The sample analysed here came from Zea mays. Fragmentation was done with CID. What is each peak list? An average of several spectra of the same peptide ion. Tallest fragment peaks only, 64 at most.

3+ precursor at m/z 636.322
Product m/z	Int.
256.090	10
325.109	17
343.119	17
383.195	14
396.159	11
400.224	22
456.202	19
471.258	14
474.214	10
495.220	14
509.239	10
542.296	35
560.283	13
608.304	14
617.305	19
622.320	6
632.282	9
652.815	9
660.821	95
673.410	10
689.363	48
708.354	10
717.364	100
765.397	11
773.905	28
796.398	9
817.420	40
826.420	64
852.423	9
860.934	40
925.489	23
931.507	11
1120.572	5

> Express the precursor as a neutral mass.
That works out to 1905.944 Da: (m/z − 1.00728) × 3.

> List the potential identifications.
DASSLLSNGHVHFAAPAGR
Reliability: firm, 99%

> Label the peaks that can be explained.
y4 = 400.224; y5 +A = 471.258; y6 +A = 542.296; y7 +F = 689.363; y8 +H = 826.420; y9 +V = 925.489; y11^2+ +GH = 560.283; y12^2+ +N = 617.305; y13^2+ +S = 660.821; y14^2+ +L = 717.364; y15^2+ +L = 773.905; y16^2+ +S = 817.420; y17^2+ +S = 860.934; b5 = 474.214; y4-NH3 = 383.195; y14-H2O^2+ = 708.354; y15-NH3^2+ = 765.397; y17-NH3^2+ = 852.423; b3-H2O = 256.090; b4-H2O = 343.119; b5-H2O = 456.202; internal SNGH = 396.159